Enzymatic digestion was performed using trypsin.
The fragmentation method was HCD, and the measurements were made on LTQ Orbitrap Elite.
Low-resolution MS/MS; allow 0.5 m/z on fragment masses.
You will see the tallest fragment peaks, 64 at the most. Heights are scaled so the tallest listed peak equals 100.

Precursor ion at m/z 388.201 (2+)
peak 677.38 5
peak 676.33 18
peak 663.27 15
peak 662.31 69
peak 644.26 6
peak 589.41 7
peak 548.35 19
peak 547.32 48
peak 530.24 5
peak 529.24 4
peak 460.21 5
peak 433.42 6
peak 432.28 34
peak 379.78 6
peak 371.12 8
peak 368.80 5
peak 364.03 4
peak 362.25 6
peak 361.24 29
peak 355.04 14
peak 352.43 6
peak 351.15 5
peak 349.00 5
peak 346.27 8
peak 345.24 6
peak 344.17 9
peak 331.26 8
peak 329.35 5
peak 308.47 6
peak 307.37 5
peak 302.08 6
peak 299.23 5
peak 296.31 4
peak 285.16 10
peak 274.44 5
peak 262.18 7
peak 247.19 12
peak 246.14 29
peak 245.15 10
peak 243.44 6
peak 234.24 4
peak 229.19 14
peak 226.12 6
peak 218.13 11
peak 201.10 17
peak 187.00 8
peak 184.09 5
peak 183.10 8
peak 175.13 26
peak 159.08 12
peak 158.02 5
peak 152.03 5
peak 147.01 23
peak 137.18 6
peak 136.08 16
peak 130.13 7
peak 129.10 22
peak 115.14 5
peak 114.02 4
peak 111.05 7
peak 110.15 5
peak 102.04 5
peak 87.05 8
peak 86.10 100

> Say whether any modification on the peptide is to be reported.
No, there is none to report.

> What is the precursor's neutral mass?
Neutral mass: 774.387 Da; formula: (m/z − 1.00728) × 2.

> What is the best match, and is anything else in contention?
IDDAVSR
Certainty: 0.99

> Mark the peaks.
175.13 (y1), 262.18 (y2), 361.24 (y3), 432.28 (y4), 547.32 (y5), 662.31 (y6), 229.19 (b2), 344.17 (b3), 245.15 (y2-NH3), 529.24 (y5-H2O), 530.24 (y5-NH3), 644.26 (y6-H2O), 201.10 (a2), 362.25 (y3 13C), 433.42 (y4 13C), 548.35 (y5 13C), 663.27 (y6 13C)

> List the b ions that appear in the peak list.
b2 and b3.

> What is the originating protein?
beta-glucosidase (Ccel_3410, B8I1R3, Ruminiclostridium cellulolyticum), residues 377 to 383.

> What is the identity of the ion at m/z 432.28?
m/z 432.28 is due to y4, that is, the last 4 residues (AVSR), charge 1+.